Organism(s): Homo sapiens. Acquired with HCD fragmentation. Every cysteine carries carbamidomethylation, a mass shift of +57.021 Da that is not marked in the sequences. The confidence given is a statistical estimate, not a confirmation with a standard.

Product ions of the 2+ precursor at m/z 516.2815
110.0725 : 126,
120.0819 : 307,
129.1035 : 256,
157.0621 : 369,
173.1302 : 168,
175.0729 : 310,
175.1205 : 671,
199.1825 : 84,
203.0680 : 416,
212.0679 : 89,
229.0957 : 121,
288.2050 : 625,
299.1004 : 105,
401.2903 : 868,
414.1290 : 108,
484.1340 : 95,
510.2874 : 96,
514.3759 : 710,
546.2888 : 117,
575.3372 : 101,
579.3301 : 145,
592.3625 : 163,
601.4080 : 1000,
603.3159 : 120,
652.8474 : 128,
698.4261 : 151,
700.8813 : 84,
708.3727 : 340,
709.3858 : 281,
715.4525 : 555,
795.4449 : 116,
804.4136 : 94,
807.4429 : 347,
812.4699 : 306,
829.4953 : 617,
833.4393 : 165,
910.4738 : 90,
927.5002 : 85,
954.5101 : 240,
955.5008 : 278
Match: SDNNSLLLR
Reliability: high, 99%
Runners-up: n/a
Mods: none; Molecular formula: C42H74N14O16; Monoisotopic mass: 1030.5407 Da; Mass error: +7.5 ppm; Neutral mass: 1030.548 Da
Fragment assignments: 175.1205 is y1+, 288.2050 is y2+, 401.2903 is y3+, 514.3759 is y4+, 601.4080 is y5+, 715.4525 is y6+, 829.4953 is y7+, 203.0680 is b2+, 698.4261 is y6-NH3+, 812.4699 is y7-NH3+, 927.5002 is y8-NH3+, 299.1004 is b3-H2O+, 414.1290 is b4-NH3+, 175.0729 is a2+, 229.0957 is internal NN